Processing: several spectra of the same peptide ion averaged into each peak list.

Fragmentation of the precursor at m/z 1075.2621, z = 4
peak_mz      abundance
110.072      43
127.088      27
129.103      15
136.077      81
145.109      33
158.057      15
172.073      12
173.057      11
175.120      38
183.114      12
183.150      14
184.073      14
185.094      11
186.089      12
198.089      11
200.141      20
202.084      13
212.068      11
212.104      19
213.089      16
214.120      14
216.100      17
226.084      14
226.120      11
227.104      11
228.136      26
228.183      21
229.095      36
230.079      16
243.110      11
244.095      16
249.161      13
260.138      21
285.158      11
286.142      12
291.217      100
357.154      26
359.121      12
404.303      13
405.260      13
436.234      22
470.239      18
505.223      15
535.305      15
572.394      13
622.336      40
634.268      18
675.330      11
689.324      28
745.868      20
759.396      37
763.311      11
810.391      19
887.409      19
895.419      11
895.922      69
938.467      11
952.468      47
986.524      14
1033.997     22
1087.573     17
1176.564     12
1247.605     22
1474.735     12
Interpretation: (itraq4)-DMNEENNNK(itraq4)IEGNLYIGDVNMQNLC(cam)TNIHSVFNR (0.99)
Elemental formula: C174[13C]6H285N53[15N]2O61S3; Monoisotopic mass: 4297.0194 Da; Matched intensity: 65%; Cleavages seen: 20 of 33
Ion assignments:
ion	m/z
Imm-Y	136.077
b13^2+	895.922
b14^2+	952.468
Imm-H	110.072
y5	622.336
y1	175.120
y6	759.396
int. NN	229.095
intact tag	145.109
b9^2+	689.324
int. NL	228.136
y10	1247.605
y3	436.234
b15^2+	1033.997
b1	260.138
b10^2+	745.868
int. NL-CO	200.141
b11^2+	810.391
b13-NH3^2+	887.409
b4	634.268
int. TN	216.100
y9	1087.573
int. NE	244.095
b3	505.223
y4	535.305
int. VN	214.120
y8	986.524
int. NE-H2O	226.084
b18^2+	1176.564
int. GN	172.073
int. IGD	286.142
y12	1474.735
int. TN-H2O	198.089
int. GNL	285.158
int. GD	173.057
b5	763.311
int. QN	243.110

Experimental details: The sample was sourced from Plasmodium falciparum. The experiment used HCD for fragmentation.